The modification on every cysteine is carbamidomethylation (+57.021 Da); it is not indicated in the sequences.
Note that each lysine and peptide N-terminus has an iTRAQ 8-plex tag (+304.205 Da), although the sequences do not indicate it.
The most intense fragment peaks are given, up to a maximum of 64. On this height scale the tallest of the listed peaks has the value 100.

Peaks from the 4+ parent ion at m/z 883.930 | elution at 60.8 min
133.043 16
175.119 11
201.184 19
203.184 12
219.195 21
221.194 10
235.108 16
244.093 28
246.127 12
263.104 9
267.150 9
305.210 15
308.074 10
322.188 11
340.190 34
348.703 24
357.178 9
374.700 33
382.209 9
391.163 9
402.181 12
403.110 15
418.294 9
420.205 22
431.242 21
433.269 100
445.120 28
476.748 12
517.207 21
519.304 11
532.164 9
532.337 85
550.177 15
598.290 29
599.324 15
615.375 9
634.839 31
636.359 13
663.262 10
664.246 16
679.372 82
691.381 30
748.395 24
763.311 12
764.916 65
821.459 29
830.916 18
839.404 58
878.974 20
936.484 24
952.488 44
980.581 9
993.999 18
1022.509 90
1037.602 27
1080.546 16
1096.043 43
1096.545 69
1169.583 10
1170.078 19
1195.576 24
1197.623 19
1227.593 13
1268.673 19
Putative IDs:
1. QVM(ox)CLQDFFGDDDIFIACGPEKFR | confident, 99%
Explained intensity: 73%
Bond coverage: 21 of 23
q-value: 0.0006
Protein: Serine/threonine-protein kinase DCLK1 (Dclk1, A0A8I5ZWQ8)
Position in protein: 241-264
Precursor neutral mass: 3531.691 Da
Residues whose order the peaks leave open: P20-K22
Fragment matches:
175.119	y1
322.188	y2
980.581	y5
1037.602	y6
519.304	y6^2
1197.623	y7
599.324	y7^2
1268.673	y8
634.839	y8^2
691.381	y9^2
764.916	y10^2
821.459	y11^2
878.974	y12^2
936.484	y13^2
993.999	y14^2
1022.509	y15^2
1096.043	y16^2
1169.583	y17^2
433.269	b1
532.337	b2
679.372	b3
839.404	b4
952.488	b5
1080.546	b6
1195.576	b7
615.375	b3-64
235.108	int(DF-28)
244.093	int(QD)
263.104	int(DF)
308.074	int(M(ox)C)
357.178	int(LQD)
391.163	int(QDF)
402.181	int(CLQ)
403.110	int(GDDD)
517.207	int(CLQD)
133.043	imm(C(cam))
305.210	cleaved tag
1096.545	y16^2+i
1170.078	y17^2+i

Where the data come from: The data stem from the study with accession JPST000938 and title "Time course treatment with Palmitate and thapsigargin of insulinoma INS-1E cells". The sample derives from Rattus rattus. Experimental condition: material: INS-1E insulinoma cells; strain: INS-1E. Proteins were digested with trypsin. Spectra from LTQ Orbitrap Velos, fragmentation method HCD.